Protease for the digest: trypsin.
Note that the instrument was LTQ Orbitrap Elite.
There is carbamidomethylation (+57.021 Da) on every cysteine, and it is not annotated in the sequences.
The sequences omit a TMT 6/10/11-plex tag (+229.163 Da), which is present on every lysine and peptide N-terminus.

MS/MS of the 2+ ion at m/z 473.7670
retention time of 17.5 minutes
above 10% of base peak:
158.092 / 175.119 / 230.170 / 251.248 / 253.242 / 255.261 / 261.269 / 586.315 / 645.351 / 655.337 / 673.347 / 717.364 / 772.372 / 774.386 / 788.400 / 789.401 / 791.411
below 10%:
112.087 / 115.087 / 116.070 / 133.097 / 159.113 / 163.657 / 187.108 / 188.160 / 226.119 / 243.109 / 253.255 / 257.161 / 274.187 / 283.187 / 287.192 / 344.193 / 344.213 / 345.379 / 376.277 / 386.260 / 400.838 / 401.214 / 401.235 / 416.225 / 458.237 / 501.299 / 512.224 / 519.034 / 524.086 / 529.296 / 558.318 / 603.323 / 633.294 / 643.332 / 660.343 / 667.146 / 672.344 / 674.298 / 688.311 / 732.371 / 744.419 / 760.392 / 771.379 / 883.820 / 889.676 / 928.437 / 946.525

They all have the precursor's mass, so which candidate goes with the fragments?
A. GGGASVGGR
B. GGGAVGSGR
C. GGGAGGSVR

Choose C, GGGAGGSVR. Matched b and y ions per candidate: 6 for A, 6 for B and 10 for C.

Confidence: very strong
Identified fragments:
ion	m/z
R-17 immonium	112.087
y1-17	158.092
y1	175.119
intact tag	230.170
int GGAG	243.109
y2-17	257.161
y2	274.187
b1	287.192
y3-17	344.193
b2	344.213
y4-17	401.214
b3	401.235
y5-17	458.237
a5	501.299
b5	529.296
a6	558.318
b6	586.315
y7	603.323
a7	645.351
b7-18	655.337
y8	660.343
b7	673.347
precursor	946.525